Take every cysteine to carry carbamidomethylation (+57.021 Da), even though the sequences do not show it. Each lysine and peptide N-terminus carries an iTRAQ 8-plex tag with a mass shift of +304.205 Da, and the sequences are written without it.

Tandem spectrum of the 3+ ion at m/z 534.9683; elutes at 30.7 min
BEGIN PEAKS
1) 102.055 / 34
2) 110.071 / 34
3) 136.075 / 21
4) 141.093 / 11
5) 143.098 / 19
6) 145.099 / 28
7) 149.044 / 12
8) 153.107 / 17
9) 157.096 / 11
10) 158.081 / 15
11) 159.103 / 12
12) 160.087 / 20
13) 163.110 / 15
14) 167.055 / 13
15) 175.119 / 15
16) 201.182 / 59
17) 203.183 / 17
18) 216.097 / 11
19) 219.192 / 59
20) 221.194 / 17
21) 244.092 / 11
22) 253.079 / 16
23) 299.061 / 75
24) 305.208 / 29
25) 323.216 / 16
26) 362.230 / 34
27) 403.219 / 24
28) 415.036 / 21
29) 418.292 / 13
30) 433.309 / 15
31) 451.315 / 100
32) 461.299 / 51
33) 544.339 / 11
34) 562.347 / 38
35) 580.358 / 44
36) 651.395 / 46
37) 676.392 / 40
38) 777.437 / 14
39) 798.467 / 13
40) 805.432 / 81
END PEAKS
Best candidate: GVTNEFAEK
ID confidence: 99%
Modified residues: only the fixed ones; Molecular formula: C57[13C]14H115N17[15N]2O22; Intensity explained: 51%; Backbone bonds with an ion: 8 of 8; Neutral mass: 1601.883 Da
Peak labels:
BEGIN PEAKS
1) 102.055 / 34 imm(E)
2) 110.071 / 34 unassigned
3) 136.075 / 21 unassigned
4) 141.093 / 11 unassigned
5) 143.098 / 19 unassigned
6) 145.099 / 28 unassigned
7) 149.044 / 12 unassigned
8) 153.107 / 17 unassigned
9) 157.096 / 11 unassigned
10) 158.081 / 15 unassigned
11) 159.103 / 12 unassigned
12) 160.087 / 20 unassigned
13) 163.110 / 15 unassigned
14) 167.055 / 13 unassigned
15) 175.119 / 15 unassigned
16) 201.182 / 59 unassigned
17) 203.183 / 17 unassigned
18) 216.097 / 11 TN internal
19) 219.192 / 59 unassigned
20) 221.194 / 17 unassigned
21) 244.092 / 11 NE internal
22) 253.079 / 16 unassigned
23) 299.061 / 75 unassigned
24) 305.208 / 29 tag ion
25) 323.216 / 16 unassigned
26) 362.230 / 34 b1
27) 403.219 / 24 unassigned
28) 415.036 / 21 unassigned
29) 418.292 / 13 unassigned
30) 433.309 / 15 a2
31) 451.315 / 100 y1
32) 461.299 / 51 b2
33) 544.339 / 11 b3-H2O
34) 562.347 / 38 b3
35) 580.358 / 44 y2
36) 651.395 / 46 y3
37) 676.392 / 40 b4
38) 777.437 / 14 a5
39) 798.467 / 13 y4
40) 805.432 / 81 b5
END PEAKS

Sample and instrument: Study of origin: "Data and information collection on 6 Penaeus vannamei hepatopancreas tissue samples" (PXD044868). The sample originates from Penaeus vannamei. The sample: material: hepatopancreas; treatment: white spot syndrome virus infection; time: 12 h post infection. The sample was digested using trypsin. MS used: Q Exactive HF.